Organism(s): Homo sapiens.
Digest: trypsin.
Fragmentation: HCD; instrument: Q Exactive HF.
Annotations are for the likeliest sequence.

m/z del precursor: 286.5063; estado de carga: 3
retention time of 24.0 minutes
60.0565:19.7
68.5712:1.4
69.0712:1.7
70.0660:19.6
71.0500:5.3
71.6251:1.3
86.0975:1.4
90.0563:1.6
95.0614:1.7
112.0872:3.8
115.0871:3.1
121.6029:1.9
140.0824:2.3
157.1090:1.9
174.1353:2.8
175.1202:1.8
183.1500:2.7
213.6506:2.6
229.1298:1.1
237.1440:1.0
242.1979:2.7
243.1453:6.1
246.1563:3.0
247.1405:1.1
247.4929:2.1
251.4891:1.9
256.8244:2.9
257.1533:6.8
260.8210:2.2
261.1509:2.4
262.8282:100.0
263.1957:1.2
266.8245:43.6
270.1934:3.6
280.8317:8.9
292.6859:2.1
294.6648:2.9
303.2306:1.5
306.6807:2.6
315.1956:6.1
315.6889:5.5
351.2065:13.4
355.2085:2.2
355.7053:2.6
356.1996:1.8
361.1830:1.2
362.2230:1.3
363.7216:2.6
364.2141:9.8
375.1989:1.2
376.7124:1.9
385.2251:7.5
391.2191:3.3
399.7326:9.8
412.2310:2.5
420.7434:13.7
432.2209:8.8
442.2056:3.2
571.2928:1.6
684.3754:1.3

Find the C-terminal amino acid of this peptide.
Arginine (R)

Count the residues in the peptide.
Residue count: 7.

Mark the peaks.
175.1202 y1
246.1563 y2
375.1989 y3
432.2209 y4
294.6648 y5++
351.2065 y6++
270.1934 b2
213.6506 b3++
306.6807 b5++
157.1090 y1-H2O
229.1298 y2-NH3
571.2928 y5-NH3
684.3754 y6-NH3
242.1979 a2
280.8317 precursor-NH3+++
86.0975 imm. L/I
112.0872 imm. R-NH3

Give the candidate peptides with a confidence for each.
RLRGEAR, probability 99%

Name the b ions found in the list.
b2, b3 and b5.

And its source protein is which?
LEM domain-containing protein 2 (LEMD2, Q8NC56), residues 37 to 43.

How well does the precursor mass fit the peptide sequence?
-2.4 ppm, based on a calculated m/z of 286.5070.

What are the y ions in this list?
y1, y2, y3, y4, y5 and y6.